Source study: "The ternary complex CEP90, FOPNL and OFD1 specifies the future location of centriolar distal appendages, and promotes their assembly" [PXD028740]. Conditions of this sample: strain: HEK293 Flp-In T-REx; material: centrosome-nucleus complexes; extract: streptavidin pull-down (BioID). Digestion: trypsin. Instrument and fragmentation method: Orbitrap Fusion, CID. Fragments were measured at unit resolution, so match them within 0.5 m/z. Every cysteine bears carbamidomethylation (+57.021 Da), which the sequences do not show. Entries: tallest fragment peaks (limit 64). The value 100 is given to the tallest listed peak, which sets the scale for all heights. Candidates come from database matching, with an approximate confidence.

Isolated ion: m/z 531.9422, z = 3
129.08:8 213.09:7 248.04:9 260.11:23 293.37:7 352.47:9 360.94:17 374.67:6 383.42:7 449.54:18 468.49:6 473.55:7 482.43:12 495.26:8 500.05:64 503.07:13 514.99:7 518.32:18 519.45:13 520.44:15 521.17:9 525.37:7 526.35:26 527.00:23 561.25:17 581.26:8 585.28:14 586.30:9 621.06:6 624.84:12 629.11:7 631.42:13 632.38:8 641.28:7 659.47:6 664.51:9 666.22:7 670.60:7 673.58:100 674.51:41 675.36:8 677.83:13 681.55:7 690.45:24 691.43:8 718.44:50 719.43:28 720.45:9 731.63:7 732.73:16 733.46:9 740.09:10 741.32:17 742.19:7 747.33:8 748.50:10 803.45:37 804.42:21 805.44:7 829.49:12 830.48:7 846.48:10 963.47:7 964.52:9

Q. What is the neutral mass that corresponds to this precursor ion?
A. 1592.805 Da, obtained as 3 × (m/z − 1.00728).

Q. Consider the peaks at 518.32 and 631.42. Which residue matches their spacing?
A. The residue mass of leucine or isoleucine (L/I) is 113.08, which matches the gap of 113.10.

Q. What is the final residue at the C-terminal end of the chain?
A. Lysine, symbol K.

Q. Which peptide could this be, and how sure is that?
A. IKNNDYQSIEELK (confidence 99%)

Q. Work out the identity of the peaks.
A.
129.08: y1-18
260.11: y2 or y4(2+)
293.37: b5(2+)
374.67: b6(2+)
482.43: b8(2+)
518.32: y4
526.35: prec-18(3+)
585.28: b5
631.42: y5
718.44: y6
719.43: y6 13C
741.32: y12(2+)
748.50: b6
829.49: y7-17
830.48: y7-17 13C
846.48: y7
963.47: b8

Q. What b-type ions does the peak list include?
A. b5, b6 and b8.